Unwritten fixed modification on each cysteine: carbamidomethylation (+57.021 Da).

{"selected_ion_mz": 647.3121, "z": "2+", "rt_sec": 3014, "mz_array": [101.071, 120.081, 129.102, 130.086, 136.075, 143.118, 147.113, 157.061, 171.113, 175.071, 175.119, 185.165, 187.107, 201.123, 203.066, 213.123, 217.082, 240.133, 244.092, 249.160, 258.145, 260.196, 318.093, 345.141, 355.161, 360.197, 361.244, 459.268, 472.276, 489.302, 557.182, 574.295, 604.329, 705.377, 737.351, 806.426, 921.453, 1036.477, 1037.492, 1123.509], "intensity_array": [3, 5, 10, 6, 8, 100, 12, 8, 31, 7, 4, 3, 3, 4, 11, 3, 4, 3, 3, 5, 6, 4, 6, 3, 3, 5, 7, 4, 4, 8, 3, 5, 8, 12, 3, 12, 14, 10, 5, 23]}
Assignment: GLSDDTTDQTLK (very high)
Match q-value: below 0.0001 | Protein: Nucleolin (ncl, F1R6L6) | Residues: 560-571 | Neutral mass: 1292.610 Da | Order taken from the database: G1-L2
Annotated peaks: 143.118 is a2, 171.113 is b2, 1123.509 is y10, 921.453 is y8, 705.377 is y6, 806.426 is y7, 147.113 is y1, 203.066 is int SD, 1036.477 is y9, 129.102 is y1-H2O, 489.302 is y4, 604.329 is y5, 361.244 is y3, 175.071 is int SD-CO, 318.093 is int SDD, 130.086 is y1-NH3, 258.145 is b3, 260.196 is y2, 201.123 is int LS, 472.276 is y4-NH3, 217.082 is int DT, 244.092 is int DQ, 345.141 is int TDQ, 240.133 is b3-H2O, 101.071 is Q immonium, 355.161 is b4-H2O

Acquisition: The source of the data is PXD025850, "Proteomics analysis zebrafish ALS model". The material is from Danio rerio. Larvae lysed, TCA/acetone precipitation, urea, DTT reduction, iodoacetamide alkylation, trypsin digestion, C18 ZipTip cleanup; Easy-nLC II nanoLC on C18 column coupled to Q Exactive, data-dependent top17, 140 min gradient. Sample conditions: material: whole larvae; time: 6 days post fertilization. Protease: trypsin. Acquisition instrument: Q Exactive.